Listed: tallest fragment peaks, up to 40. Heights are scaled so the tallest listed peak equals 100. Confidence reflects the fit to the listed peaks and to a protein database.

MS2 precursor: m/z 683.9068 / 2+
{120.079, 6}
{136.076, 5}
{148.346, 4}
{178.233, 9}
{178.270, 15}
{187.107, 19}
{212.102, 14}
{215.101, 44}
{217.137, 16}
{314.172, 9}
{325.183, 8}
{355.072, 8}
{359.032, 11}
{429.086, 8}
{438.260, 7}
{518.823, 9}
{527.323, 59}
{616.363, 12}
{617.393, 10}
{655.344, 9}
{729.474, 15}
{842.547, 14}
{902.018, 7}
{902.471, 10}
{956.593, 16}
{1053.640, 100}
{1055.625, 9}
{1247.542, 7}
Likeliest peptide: DVVPNLLNLLTR
Est. probability: 90%
Calculated monoisotopic mass: 1365.7980 Da
Precursor error: +0.8 ppm
Matched intensity: 65%
Bonds covered: 5 of 11
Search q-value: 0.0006
Order taken from the database: D1-V2, L7-R12
Peak labels:
ion	m/z
a2	187.107
int(PN)	212.102
b2	215.101
b3	314.172
y9 2+	527.323
y11-H2O 2+	617.393
y6	729.474
y7	842.547
y8	956.593
y9	1053.640

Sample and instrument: Conditions of this sample: organism: Saccharomyces cerevisiae. The digest was prepared with trypsin. Fragmented using HCD.